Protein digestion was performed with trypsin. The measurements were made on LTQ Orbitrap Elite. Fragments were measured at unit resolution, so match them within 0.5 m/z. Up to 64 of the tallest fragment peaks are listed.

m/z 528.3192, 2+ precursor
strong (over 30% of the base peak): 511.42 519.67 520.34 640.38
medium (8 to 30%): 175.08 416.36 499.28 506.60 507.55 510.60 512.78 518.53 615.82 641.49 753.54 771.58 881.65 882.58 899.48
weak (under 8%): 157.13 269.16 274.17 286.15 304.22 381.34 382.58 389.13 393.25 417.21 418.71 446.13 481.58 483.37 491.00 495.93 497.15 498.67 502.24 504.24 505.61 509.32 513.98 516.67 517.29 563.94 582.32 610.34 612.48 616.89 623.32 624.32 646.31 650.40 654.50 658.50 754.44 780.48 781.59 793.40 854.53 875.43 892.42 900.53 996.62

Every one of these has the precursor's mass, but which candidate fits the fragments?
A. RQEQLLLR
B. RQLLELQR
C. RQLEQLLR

It is B, RQLLELQR. b and y ions with a match: 5 for A, 9 for B and 5 for C.

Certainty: secure, 99%
Marked peaks: precursor-H2O²⁺ = 519.67; b4 = 511.42; b5 = 640.38; b7 = 881.65; y3 = 416.36; y1 = 175.08; y7 = 899.48; b5 M+1 = 641.49; y6 = 771.58; b7 M+1 = 882.58; b6 = 753.54; y7 M+1 = 900.53; y1-H2O = 157.13; y5 = 658.50; y3 M+1 = 417.21; y2-NH3 = 286.15; b3-NH3 = 381.34; a5 = 612.48